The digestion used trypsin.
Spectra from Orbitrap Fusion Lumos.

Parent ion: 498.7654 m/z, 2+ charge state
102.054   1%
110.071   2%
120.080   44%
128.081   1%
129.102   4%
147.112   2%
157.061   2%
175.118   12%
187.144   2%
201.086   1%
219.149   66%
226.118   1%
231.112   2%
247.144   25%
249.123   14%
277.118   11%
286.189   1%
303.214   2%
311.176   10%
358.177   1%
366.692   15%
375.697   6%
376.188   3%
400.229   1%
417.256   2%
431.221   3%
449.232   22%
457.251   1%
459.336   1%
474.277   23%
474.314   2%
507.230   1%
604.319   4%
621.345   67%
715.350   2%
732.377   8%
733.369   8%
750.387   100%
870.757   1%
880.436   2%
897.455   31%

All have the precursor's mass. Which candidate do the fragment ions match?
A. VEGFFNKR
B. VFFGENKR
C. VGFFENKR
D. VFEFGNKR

Result: D, VFEFGNKR. How many b and y ions does each candidate match? 5 for A, 8 for B, 5 for C and 12 for D.

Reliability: very strong, 99%
Matched peaks: 175.118 -> y1, 303.214 -> y2, 417.256 -> y3, 474.277 -> y4, 621.345 -> y5, 311.176 -> y5++, 750.387 -> y6, 375.697 -> y6++, 897.455 -> y7, 449.232 -> y7++, 247.144 -> b2, 376.188 -> b3, 286.189 -> y2-NH3, 400.229 -> y3-NH3, 457.251 -> y4-NH3, 604.319 -> y5-NH3, 732.377 -> y6-H2O, 366.692 -> y6-H2O++, 880.436 -> y7-NH3, 358.177 -> b3-H2O, 219.149 -> a2, 249.123 -> int FE-CO, 277.118 -> int FE, 102.054 -> Imm-E, 120.080 -> Imm-F